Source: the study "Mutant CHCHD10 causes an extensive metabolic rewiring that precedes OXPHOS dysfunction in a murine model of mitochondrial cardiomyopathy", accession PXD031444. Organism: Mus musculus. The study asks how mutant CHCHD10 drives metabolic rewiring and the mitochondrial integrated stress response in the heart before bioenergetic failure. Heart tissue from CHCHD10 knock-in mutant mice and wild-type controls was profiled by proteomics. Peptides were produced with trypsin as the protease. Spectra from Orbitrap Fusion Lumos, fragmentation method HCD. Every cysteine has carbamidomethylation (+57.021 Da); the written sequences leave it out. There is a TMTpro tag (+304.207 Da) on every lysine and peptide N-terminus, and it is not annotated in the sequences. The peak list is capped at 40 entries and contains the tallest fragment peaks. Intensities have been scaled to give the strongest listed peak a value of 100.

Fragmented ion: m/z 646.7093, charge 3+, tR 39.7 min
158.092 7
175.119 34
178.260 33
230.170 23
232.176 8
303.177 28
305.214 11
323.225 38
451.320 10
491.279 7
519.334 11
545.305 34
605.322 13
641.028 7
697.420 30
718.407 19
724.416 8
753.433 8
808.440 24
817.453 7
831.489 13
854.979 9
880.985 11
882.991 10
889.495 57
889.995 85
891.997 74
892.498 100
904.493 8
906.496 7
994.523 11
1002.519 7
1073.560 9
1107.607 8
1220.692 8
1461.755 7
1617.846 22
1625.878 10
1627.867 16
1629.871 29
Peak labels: 175.12 = y1 +R, 303.18 = y2 +Q, 545.31 = y4 +LE, 1002.52 = y8, 1073.56 = y9 +A, 753.43 = y10(2+) +K, 519.33 = b4(2+), 697.42 = b7(2+) +LQD, 158.09 = y1-NH3, 305.21 = whole tag
Possible peptides:
* QKATLQDLEQR: 0.90
Calculated monoisotopic mass: 1937.1191 Da
Bond coverage: 7 of 10
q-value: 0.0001
Protein match: Dystrophin (Dmd, P11531)
Taxon: Mus musculus
Measured neutral mass: 1937.106 Da
Order not fixed by the main ion series: L5-D7, L8-E9